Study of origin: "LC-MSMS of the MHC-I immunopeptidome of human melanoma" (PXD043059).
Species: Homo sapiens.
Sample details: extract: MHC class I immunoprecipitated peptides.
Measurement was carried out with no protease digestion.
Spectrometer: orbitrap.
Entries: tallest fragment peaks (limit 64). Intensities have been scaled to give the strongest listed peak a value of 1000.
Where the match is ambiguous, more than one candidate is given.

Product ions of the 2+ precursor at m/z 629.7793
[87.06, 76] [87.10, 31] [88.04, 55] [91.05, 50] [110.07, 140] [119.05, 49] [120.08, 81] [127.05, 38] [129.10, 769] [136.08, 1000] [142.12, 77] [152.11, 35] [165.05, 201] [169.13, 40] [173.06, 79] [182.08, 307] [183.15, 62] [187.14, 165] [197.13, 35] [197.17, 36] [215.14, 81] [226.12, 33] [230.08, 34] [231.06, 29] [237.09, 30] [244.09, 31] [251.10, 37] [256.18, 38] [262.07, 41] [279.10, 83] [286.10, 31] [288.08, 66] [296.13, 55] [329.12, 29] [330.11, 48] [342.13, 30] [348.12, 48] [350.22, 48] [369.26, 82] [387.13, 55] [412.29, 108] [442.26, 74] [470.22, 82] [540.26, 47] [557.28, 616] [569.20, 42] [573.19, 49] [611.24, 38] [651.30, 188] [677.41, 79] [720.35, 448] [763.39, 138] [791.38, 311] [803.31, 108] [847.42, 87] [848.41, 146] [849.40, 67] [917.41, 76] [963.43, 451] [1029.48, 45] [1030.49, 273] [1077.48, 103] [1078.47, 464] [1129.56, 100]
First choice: RVWDYAGDNY
P(correct): 0.99
Molecular formula: C57H75N15O18; Theoretical neutral mass: 1257.5415 Da; Precursor error: +2.1 ppm; Share of listed intensity explained: 49%; Source protein: BRCA1-associated protein (BRAP, Q7Z569)
Fragment matches:
182.08	y1
296.13	y2
256.18	b2
442.26	b3
557.28	b4
720.35	b5
791.38	b6
848.41	b7
963.43	b8
1077.48	b9
279.10	y2-NH3
540.26	b4-NH3
763.39	a6
173.06	internal GD
230.08	internal DN
244.09	internal AGD
87.06	imm(N)
88.04	imm(D)
136.08	imm(Y)